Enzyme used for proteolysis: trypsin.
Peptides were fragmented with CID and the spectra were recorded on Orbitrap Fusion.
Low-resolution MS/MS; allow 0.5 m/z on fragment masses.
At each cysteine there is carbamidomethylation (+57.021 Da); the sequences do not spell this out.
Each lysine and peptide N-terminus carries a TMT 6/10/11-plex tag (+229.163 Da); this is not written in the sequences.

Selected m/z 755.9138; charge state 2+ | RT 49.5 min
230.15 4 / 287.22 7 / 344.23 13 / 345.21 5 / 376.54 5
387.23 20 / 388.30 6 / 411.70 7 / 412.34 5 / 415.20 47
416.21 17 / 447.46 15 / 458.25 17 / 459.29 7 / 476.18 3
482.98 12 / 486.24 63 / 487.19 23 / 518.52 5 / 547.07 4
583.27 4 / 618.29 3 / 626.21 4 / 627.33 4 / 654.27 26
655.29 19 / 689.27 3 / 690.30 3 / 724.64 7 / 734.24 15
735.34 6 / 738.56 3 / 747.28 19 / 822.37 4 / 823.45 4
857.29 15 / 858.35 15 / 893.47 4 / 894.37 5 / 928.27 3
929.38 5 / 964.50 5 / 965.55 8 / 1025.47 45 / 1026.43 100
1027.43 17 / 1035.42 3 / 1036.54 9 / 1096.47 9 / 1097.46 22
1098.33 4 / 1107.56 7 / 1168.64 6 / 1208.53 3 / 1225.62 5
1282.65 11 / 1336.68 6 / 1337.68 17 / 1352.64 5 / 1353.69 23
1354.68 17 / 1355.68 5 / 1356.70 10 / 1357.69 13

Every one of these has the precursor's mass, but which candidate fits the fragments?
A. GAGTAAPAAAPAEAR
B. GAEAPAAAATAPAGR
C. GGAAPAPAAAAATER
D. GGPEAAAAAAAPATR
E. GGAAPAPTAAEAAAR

Answer: C (GGAAPAPAAAAATER). A count of matched b and y ions gives 4 for A, 5 for B, 20 for C, 3 for D and 12 for E.

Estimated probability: 99%
Interpreted peaks: 287.22 -> b1 | 344.23 -> b2 | 387.23 -> a3 | 415.20 -> b3 | 416.21 -> b3 iso1 | 458.25 -> a4 | 476.18 -> y4 | 486.24 -> b4 | 487.19 -> b4 iso1 | 583.27 -> b5 | 618.29 -> y6 | 654.27 -> b6 | 689.27 -> y7 | 822.37 -> b8 | 857.29 -> y9 | 893.47 -> b9 | 964.50 -> b10 | 1025.47 -> y11 | 1035.42 -> b11 | 1096.47 -> y12 | 1336.68 -> b14